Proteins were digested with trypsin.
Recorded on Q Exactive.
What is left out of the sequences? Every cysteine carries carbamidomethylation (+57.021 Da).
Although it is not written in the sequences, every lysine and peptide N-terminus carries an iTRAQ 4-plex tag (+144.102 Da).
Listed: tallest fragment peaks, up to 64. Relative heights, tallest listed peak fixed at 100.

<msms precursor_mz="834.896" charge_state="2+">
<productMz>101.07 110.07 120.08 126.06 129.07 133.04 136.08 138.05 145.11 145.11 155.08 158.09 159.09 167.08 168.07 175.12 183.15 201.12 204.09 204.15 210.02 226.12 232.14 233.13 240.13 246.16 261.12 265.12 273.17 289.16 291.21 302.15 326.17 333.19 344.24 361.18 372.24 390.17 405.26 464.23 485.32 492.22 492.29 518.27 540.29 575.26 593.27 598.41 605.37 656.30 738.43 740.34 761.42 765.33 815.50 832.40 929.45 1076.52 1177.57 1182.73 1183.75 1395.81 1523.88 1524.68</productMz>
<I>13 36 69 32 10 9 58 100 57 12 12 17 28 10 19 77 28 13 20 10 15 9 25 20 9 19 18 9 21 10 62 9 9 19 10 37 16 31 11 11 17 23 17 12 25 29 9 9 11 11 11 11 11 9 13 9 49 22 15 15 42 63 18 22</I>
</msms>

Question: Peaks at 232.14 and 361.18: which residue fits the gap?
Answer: The spacing of 129.04 matches glutamate (E), whose residue mass is 129.04.

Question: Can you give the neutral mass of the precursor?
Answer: Multiplying (m/z − 1.00728) by 2 gives a neutral mass of 1667.777 Da.

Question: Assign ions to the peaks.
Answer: {"Imm-F": 120.08, "Imm-Y": 136.08, "intact tag": 145.11, "y1-NH3": 158.09, "y1": 175.12, "a1": 204.15, "b1": 232.14, "y2": 246.16, "a2": 333.19, "b2": 361.18, "internal PYE": 390.17, "a3": 464.23, "b3": 492.22, "y4": 540.29, "b4-H2O": 575.26, "b4": 593.27, "b5": 740.34, "y6": 832.40, "y7": 929.45, "y8": 1076.52, "y9": 1177.57}

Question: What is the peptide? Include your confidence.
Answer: SEMTFPYEFFAR 99%